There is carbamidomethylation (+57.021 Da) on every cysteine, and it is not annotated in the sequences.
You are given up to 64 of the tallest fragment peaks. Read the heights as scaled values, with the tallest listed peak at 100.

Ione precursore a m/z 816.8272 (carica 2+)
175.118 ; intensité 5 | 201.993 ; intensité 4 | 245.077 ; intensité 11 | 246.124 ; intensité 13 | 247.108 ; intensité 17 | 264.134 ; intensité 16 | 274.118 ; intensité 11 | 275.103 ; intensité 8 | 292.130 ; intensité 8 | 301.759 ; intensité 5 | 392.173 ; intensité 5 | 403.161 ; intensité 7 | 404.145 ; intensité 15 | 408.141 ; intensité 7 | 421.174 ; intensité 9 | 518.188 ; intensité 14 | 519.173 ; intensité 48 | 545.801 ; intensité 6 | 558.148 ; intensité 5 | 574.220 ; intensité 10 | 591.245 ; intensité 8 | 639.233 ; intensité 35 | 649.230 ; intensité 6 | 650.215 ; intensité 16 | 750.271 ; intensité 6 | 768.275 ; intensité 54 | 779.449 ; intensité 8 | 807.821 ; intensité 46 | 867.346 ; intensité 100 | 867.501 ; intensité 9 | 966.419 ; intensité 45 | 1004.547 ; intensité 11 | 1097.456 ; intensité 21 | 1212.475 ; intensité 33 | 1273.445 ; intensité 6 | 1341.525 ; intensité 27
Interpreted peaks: 175.118: y1 | 392.173: y3 | 639.233: y5 | 768.275: y6 | 867.346: y7 | 966.419: y8 | 1097.456: y9 | 1212.475: y10 | 1341.525: y11 | 292.130: b2 | 421.174: b3 | 750.271: y6-H2O | 274.118: b2-H2O | 275.103: b2-NH3 | 403.161: b3-H2O | 404.145: b3-NH3 | 518.188: b4-H2O | 519.173: b4-NH3 | 649.230: b5-H2O | 650.215: b5-NH3 | 264.134: a2 | 807.821: prec-H2O++ | 245.077: int ED | 408.141: int YED
Plausible peptides: {"QYEDMVVESCGCR": "99%"}
Elemental formula: C64H101N19O25S3; Theoretical neutral mass: 1631.6378 Da; Precursor mass error: +1.2 ppm; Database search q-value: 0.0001

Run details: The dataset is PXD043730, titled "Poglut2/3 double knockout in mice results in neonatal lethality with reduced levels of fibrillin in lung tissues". Organism: Mus musculus. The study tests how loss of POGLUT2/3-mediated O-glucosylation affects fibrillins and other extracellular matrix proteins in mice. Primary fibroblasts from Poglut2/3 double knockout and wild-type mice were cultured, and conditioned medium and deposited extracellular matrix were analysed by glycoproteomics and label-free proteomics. Proteins were proteolysed with trypsin. Spectra were recorded on Q Exactive using HCD fragmentation.